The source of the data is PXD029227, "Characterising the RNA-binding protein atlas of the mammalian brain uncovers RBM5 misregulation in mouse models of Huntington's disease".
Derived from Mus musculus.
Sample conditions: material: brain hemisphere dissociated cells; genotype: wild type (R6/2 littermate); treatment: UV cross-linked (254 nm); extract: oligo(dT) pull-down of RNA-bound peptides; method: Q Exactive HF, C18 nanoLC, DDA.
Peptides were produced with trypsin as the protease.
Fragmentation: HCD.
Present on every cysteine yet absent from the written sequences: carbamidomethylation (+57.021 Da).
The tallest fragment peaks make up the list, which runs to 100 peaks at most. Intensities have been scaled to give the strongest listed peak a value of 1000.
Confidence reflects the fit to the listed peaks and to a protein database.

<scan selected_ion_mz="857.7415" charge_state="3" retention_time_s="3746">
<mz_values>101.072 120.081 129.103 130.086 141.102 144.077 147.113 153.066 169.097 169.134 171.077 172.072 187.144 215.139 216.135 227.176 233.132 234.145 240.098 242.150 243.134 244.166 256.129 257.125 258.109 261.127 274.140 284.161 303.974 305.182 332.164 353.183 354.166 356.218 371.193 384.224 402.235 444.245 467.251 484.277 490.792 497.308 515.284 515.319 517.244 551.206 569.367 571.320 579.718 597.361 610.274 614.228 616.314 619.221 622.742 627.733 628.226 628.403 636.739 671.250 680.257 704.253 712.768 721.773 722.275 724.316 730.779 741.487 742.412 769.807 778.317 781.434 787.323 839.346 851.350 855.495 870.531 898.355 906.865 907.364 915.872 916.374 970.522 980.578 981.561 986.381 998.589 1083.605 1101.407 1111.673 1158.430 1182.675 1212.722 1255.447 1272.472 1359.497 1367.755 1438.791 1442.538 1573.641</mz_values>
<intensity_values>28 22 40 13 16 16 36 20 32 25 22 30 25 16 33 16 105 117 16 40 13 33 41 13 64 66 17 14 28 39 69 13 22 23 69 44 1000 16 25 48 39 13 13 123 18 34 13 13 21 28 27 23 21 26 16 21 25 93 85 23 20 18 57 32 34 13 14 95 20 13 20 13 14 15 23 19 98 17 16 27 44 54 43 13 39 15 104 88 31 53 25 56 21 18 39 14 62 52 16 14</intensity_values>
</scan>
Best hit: NGPGFHNDM[+15.9949]DGNSTIQELLIPASK 0.99
Modifications: oxidation on M9; Molecular formula: C109H171N31O39S; Precursor error: -1.7 ppm; Bond coverage: 19 of 23; Source protein: Far upstream element (FUSE) binding protein 3 (Fubp3, Q3TIX6); Location: 150-173; Species: Mus musculus
Assigned peaks:
- 147.113: y_1+
- 234.145: y_2+
- 305.182: y_3+
- 402.235: y_4+
- 515.319: y_5+
- 628.403: y_6+
- 741.487: y_7+
- 870.531: y_8+
- 998.589: y_9+
- 1111.673: y_10+
- 1212.722: y_11+
- 172.072: b_2+
- 610.274: b_6+
- 724.316: b_7+
- 839.346: b_8+
- 986.381: b_9+
- 1101.407: b_10+
- 551.206: b_10++
- 1158.430: b_11+
- 579.718: b_11++
- 1272.472: b_12+
- 636.739: b_12++
- 1359.497: b_13+
- 680.257: b_13++
- 730.779: b_14++
- 1573.641: b_15+
- 787.323: b_15++
- 851.350: b_16++
- 915.872: b_17++
- 129.103: y_1-H2O+
- 130.086: y_1-NH3+
- 216.135: y_2-H2O+
- 384.224: y_4-H2O+
- 497.308: y_5-H2O+
- 980.578: y_9-H2O+
- 981.561: y_9-NH3+
- 490.792: y_9-H2O++
- 1255.447: b_12-NH3+
- 627.733: b_12-H2O++
- 628.226: b_12-NH3++
- 671.250: b_13-H2O++
- 1442.538: b_14-H2O+
- 721.773: b_14-H2O++
- 778.317: b_15-H2O++
- 906.865: b_17-H2O++
- 907.364: b_17-NH3++
- 144.077: a_2+
- 141.102: internal-PA-CO
- 169.097: internal-PA
- 187.144: internal-TI-CO
- 215.139: internal-TI
- 227.176: internal-LL
- 240.098: internal-QE-H2O
- 242.150: internal-IQ
- 243.134: internal-EL
- 256.129: internal-PAS
- 258.109: internal-QE
- 353.183: internal-IQE-H2O
- 356.218: internal-ELL
- 371.193: internal-IQE
- 484.277: internal-IQEL
- 101.072: immonium Q
- 120.081: immonium F
- 722.275: b_14-H2O++ iso1
- 916.374: b_17++ iso1